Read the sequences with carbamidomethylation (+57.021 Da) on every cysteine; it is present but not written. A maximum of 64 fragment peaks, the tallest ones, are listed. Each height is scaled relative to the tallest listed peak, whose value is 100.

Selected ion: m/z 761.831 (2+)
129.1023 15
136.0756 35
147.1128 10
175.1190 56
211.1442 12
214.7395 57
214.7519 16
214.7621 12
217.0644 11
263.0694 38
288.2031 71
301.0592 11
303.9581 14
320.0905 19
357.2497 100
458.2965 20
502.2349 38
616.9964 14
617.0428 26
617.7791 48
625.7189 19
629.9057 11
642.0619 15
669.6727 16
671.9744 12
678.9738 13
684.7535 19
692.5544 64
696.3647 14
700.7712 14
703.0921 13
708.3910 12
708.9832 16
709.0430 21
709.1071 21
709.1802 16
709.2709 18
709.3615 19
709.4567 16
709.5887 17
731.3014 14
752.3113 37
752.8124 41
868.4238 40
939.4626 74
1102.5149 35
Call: M(ox)DGTYACSYTPLK [99%]
PTMs: oxidation on M1; Elemental formula: C65H99N15O23S2; Monoisotopic mass: 1521.6480 Da; Bonds covered: 9 of 12; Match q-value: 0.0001; Measured neutral mass: 1521.647 Da; Order not shown by the fragments: M1-D2, S8-Y9, P11-L12
Marked peaks:
129.1023 y1-H2O
136.0756 imm(Y)
147.1128 y1
263.0694 b2
320.0905 b3
357.2497 y3
458.2965 y4
708.3910 y6
868.4238 y7
939.4626 y8
1102.5149 y9

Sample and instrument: The sample was sourced from Mus musculus. Experimental condition: strain: mHippoE-2; material: hippocampal cell line lysate; extract: RNA pulldown, streptavidin-agarose, biotin elution. The protease used was trypsin. Acquired on Q Exactive HF.